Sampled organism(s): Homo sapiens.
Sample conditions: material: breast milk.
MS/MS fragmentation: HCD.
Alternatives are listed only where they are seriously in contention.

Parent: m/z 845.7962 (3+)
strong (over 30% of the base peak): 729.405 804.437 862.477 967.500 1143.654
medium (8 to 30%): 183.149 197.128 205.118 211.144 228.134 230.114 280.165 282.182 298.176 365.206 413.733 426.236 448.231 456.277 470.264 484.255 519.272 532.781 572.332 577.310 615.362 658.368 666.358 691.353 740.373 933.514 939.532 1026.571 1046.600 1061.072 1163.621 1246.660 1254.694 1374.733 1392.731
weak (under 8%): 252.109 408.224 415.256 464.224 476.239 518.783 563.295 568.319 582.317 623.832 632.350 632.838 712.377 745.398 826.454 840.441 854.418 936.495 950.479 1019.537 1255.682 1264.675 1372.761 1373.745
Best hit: LNPTHQIYPVTQPLAPVHNPISV (99%)
PTMs: none
Calculated monoisotopic mass: 2534.3645 Da
Matched intensity: 79%
Bonds covered: 16 of 22
Protein match: Beta-casein (CSN2, P05814)
Protein's organism: Homo sapiens
Precursor neutral mass: 2534.367 Da
Assigned peaks: [(967.500, "b8"), (1143.654, "y11"), (804.437, "b7"), (862.477, "y8"), (1163.621, "b10"), (933.514, "y9"), (205.118, "y2"), (532.781, "b9^2"), (280.165, "internal-PVT-18"), (1392.731, "b12"), (691.353, "b6"), (740.373, "internal-PTHQIY"), (183.149, "internal-PL-28"), (230.114, "internal-TQ"), (448.231, "internal-PVHN"), (211.144, "internal-PL"), (197.128, "internal-PV"), (572.332, "y11^2"), (228.134, "b2"), (426.236, "b4"), (1246.660, "b11-18"), (1061.072, "b19^2"), (666.358, "y6"), (577.310, "internal-PTHQI"), (298.176, "internal-PVT"), (282.182, "internal-PLA"), (484.255, "b8^2"), (615.362, "internal-PLAPVH"), (1046.600, "y10"), (658.368, "internal-PVHNPI"), (1254.694, "y12-17"), (1264.675, "b11"), (1372.761, "y13"), (745.398, "b13^2"), (563.295, "b5"), (582.317, "b10^2"), (632.838, "b11^2"), (623.832, "b11-18^2"), (415.256, "y4"), (408.224, "b4-18"), (252.109, "internal-HN"), (950.479, "b8-17"), (464.224, "internal-PTHQ")]